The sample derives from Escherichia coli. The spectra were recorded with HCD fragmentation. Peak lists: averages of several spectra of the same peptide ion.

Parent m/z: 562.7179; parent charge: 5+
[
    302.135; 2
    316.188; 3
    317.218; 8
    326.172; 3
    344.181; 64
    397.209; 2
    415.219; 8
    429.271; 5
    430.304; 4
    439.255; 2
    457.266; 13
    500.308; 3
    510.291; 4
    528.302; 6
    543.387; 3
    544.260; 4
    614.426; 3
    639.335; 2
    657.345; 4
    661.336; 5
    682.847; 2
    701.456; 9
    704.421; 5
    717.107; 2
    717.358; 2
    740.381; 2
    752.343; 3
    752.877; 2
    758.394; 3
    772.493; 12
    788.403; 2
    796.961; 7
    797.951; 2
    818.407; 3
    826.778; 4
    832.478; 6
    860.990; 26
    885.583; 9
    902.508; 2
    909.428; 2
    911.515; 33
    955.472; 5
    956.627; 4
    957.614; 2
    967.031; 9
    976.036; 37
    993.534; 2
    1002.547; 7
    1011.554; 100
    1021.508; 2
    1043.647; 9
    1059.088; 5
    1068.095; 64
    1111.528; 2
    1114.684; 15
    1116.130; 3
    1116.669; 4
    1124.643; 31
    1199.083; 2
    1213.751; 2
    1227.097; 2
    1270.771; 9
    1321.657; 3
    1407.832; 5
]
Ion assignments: 302.14 = internal-AET; 317.22 = y3; 415.22 = internal-IAET; 430.30 = y4; 543.39 = y5; 614.43 = y6; 701.46 = y7; 704.42 = y15++; 772.49 = y8; 796.96 = y17++; 832.48 = y18++; 860.99 = y19++; 885.58 = y9; 902.51 = y20-H2O++; 911.52 = y20++; 967.03 = y21-H2O++; 976.04 = y21++; 1002.55 = y22-H2O++; 1011.55 = y22++; 1043.65 = y11; 1059.09 = y23-H2O++; 1068.10 = y23++; 1114.68 = y12; 1116.13 = y24-NH3++; 1124.64 = y24++; 1213.75 = y13; 1270.77 = y14; 1407.83 = y15
Best match: M(+15.99)GKTKIIAETGAGQHGVASALASALLGLK
Conf.: secure
Mods: oxidation on M1
Chemical formula: C122H213N35O38S
Calculated mass: 2808.5531 Da
Backbone bonds with an ion: 20 of 28
Stretches of unproven order: M1-K5, G13-Q14, S19-A20, G27-K29